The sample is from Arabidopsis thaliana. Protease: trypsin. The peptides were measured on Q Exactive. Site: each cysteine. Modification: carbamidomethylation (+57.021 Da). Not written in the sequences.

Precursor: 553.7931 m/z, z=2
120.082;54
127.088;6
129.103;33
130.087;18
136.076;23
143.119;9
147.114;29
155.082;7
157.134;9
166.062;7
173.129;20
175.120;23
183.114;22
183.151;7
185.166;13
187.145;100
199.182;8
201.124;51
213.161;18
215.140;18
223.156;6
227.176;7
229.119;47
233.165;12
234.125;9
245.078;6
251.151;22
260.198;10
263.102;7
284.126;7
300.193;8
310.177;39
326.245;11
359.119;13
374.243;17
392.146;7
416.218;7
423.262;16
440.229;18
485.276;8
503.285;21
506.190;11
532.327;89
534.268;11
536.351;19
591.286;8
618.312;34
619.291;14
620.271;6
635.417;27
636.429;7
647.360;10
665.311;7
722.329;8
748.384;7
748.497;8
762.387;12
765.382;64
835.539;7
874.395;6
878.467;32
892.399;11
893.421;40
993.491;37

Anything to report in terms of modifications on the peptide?
No, none to report.

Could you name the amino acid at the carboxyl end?
K (lysine).

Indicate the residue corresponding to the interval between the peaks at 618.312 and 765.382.
Between the peaks lies a gap of 147.070, matching phenylalanine (F), for which the residue mass is 147.068.

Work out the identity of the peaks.
147.114 = y1 +K, 260.198 = y2 +L, 374.243 = y3 +N, 503.285 = y4 +E, 618.312 = y5 +D, 765.382 = y6 +F, 878.467 = y7 +I, 993.491 = y8 +D, 229.119 = b2 +ID, 129.103 = y1-18, 130.087 = y1-17, 485.276 = y4-18, 201.124 = a2, 359.119 = int(DEN), 392.146 = int(FDE), 506.190 = int(FDEN), 120.082 = immonium F

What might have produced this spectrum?
IDIFDENLK
Certainty: 0.99
Close rivals: n/a

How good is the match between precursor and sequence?
Since the calculated m/z is 553.7900, the error works out to +5.5 ppm.

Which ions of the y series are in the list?
y1, y2, y3, y4, y5, y6, y7 and y8.